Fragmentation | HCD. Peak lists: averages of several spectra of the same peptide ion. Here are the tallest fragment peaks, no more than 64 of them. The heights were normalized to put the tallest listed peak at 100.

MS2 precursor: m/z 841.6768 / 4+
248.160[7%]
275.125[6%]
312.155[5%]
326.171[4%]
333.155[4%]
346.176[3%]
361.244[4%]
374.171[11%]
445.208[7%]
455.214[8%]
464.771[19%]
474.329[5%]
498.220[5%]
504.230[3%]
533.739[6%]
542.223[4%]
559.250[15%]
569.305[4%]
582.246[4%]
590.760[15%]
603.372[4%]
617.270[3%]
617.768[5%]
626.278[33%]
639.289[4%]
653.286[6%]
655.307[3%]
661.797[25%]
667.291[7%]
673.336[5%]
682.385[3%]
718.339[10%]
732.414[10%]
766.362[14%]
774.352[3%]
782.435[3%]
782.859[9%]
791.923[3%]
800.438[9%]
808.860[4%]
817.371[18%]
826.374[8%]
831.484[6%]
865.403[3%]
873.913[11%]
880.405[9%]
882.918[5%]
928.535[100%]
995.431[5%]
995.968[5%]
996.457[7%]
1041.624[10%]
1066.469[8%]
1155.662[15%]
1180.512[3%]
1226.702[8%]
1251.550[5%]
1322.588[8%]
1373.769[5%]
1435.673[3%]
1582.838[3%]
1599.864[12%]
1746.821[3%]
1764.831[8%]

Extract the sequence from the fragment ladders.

With a charge of 4+, the precursor at m/z 841.6768 amounts to 3362.678 Da as a neutral molecule.

Take water plus a proton (19.018) as the start and read the y series from the C-terminus:
y2 248.160: +229.142 = a mass that would fit K + T
y3 361.244: +113.084 = L/I
y4 474.329: +113.085 = L/I
y5 603.372: +129.043 = E
y6 732.414: +129.042 = E
y7 831.484: +99.070 = V
y8 928.535: +97.051 = P
y9 1041.624: +113.089 = L/I
y10 1155.662: +114.038 = N
y11 1226.702: +71.040 = A
y12 1373.769: +147.067 = F
y14 1599.864: +226.095 = a mass that would fit E + P
Beyond the last y ion, up to the whole peptide (MH+): 1763.82 = an open gap

b ions: N-terminus first, starting mass one proton (1.007):
b2 275.125: +274.118 = maybe H + H
b4 504.230: +229.105 = a mass that would fit Q + T
b5 667.291: +163.061 = Y
b6 766.362: +99.071 = V
b7 880.405: +114.043 = N
b8 995.431: +115.026 = maybe D
b9 1066.469: +71.038 = A
b10 1180.512: +114.043 = N
b11 1251.550: +71.038 = A
b12 1322.588: +71.038 = A
b13 1435.673: +113.085 = L/I
b? 1764.831: +329.158 = an open gap

Reading, N- to C-terminus: [gap 274.118][gap 229.105]YVN[gap 115.026]ANAAL[gap 329.158][gap 226.095]FANLPVEELL[gap 229.142] (unresolved stretches are given as masses). Leu and Ile weigh the same, so both are written L.

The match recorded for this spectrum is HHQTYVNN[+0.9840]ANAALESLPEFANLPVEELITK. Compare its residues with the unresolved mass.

HH weighs 274.118, for the gap of 274.118.
QT weighs 229.106, for the gap of 229.105.
N[+0.9840] weighs 115.027, for the gap of 115.026.
ESL weighs 329.159, for the gap of 329.158.
PE weighs 226.095, for the gap of 226.095.
TK weighs 229.143, for the gap of 229.142.
The whole peptide comes to 3362.678 Da, against 3362.678 measured.

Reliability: 0.85
Other contenders: HHQTYVN[+0.9840]NANAALESLPEFANLPVEELITK [0.10]
Annotation for the leading candidate:
y2	248.160
b2	275.125
int PVE	326.171
int FAN	333.155
y3	361.244
int PEF	374.171
int PEFA	445.208
int PVEE	455.214
y8(2+)	464.771
y4	474.329
b8(2+)	498.220
b4	504.230
b9(2+)	533.739
int PEFAN	559.250
b10-NH3(2+)	582.246
b10(2+)	590.760
y5	603.372
b11-H2O(2+)	617.270
b11-NH3(2+)	617.768
b11(2+)	626.278
b12-NH3(2+)	653.286
b12(2+)	661.797
b5	667.291
b13(2+)	718.339
y6	732.414
b6	766.362
b14-NH3(2+)	774.352
b14(2+)	782.859
y14-NH3(2+)	791.923
y14(2+)	800.438
b15-H2O(2+)	817.371
b15(2+)	826.374
y7	831.484
b16-H2O(2+)	873.913
b7	880.405
b16(2+)	882.918
y8	928.535
b8	995.431
b18(2+)	995.968
b18(2+) 13C	996.457
y9	1041.624
b9	1066.469
y10	1155.662
b10	1180.512
y11	1226.702
b11	1251.550
b12	1322.588
y12	1373.769
b13	1435.673
y14-NH3	1582.838
y14	1599.864
b16-H2O	1746.821
b16	1764.831